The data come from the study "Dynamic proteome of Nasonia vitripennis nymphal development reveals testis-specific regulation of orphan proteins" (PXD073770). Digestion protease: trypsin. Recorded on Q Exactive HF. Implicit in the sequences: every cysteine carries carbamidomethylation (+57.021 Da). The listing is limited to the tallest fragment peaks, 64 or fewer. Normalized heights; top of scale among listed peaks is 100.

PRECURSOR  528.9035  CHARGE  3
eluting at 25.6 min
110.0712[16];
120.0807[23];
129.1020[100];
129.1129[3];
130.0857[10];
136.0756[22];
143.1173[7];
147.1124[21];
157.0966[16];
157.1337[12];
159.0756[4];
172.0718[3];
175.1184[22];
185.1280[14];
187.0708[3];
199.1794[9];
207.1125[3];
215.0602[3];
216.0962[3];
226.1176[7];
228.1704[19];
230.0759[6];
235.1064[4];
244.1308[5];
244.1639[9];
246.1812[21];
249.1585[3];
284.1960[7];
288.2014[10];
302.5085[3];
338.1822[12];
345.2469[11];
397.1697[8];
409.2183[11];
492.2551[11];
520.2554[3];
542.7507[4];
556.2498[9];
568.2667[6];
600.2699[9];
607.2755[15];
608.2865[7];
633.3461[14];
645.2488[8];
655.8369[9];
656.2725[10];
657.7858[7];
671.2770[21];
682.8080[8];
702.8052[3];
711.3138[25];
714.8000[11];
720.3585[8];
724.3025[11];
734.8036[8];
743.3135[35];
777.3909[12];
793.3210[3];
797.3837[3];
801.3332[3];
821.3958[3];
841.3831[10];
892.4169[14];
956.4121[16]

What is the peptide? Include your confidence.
{"VGNDDKDGIDM(ox)AYR": "confident"}

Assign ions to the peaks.
129.1020 [a2] | 129.1129 [imm R] | 136.0756 [imm Y] | 157.0966 [b2] | 172.0718 [internal GN] | 175.1184 [y1] | 207.1125 [internal AY-CO] | 230.0759 [internal ND] | 235.1064 [internal AY] | 338.1822 [y2] | 409.2183 [y3] | 492.2551 [y4-CH4SO] | 542.7507 [y9²⁺] | 556.2498 [y4] | 568.2667 [y10-CH4SO²⁺] | 600.2699 [y10²⁺] | 657.7858 [y11²⁺] | 671.2770 [y5] | 682.8080 [y12-CH4SO²⁺] | 711.3138 [y13-CH4SO²⁺] | 714.8000 [y12²⁺] | 734.8036 [y13-NH3²⁺] | 743.3135 [y13²⁺] | 777.3909 [y7-CH4SO] | 801.3332 [b8] | 841.3831 [y7] | 892.4169 [y8-CH4SO] | 956.4121 [y8]

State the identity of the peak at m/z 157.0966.
The ion b2 gives the peak at m/z 157.0966; it corresponds to the first 2 residues (VG), charge 1+.